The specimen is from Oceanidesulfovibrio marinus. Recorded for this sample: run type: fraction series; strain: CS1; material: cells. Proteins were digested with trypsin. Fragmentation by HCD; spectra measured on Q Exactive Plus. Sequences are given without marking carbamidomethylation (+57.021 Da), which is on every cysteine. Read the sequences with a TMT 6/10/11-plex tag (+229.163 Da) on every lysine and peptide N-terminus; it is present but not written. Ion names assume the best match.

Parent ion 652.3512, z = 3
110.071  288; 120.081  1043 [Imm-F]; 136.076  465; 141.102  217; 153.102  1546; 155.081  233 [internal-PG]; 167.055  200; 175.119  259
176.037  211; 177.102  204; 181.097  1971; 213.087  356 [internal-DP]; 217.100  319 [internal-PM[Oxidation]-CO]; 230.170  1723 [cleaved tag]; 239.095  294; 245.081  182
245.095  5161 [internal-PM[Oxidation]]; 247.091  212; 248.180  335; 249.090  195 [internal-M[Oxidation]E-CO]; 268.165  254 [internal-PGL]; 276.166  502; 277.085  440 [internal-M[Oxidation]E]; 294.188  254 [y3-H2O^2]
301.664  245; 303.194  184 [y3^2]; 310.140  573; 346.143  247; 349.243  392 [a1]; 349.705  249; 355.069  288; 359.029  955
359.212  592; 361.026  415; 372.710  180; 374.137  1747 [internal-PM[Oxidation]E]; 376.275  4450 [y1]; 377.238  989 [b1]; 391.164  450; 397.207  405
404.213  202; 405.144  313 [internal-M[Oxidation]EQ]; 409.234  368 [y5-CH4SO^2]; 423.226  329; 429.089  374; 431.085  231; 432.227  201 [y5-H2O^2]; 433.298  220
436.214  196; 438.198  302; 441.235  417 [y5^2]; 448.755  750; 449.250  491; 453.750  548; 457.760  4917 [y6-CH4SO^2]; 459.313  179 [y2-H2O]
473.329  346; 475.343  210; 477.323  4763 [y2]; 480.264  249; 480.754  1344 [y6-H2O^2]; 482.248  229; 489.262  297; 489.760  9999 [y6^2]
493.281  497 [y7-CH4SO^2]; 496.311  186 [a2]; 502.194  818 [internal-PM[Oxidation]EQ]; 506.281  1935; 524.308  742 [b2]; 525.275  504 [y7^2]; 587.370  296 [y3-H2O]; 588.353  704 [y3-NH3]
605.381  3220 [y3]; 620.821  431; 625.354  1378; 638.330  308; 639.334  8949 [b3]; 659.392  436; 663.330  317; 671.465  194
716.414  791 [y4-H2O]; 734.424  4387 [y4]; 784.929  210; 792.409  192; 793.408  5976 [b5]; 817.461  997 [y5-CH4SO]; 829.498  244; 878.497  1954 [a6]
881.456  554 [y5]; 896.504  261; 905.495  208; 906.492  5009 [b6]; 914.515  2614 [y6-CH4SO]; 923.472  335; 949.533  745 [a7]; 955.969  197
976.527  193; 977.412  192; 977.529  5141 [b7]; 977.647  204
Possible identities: {"FFDPGLAPM[Oxidation]EQTK": "99%"}
Mods: oxidation on M9
Elemental formula: C84[13C]8H141N17[15N]2O25S
Mass error: +2.1 ppm
Share of listed intensity explained: 78%
Backbone bonds with an ion: 11 of 12
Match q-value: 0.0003
Protein: Uncharacterized protein (E8L03_02615, A0ABX6NE63)
Protein's organism: Oceanidesulfovibrio marinus
Neutral mass: 1954.032 Da
Residues whose order the peaks leave open: P4-G5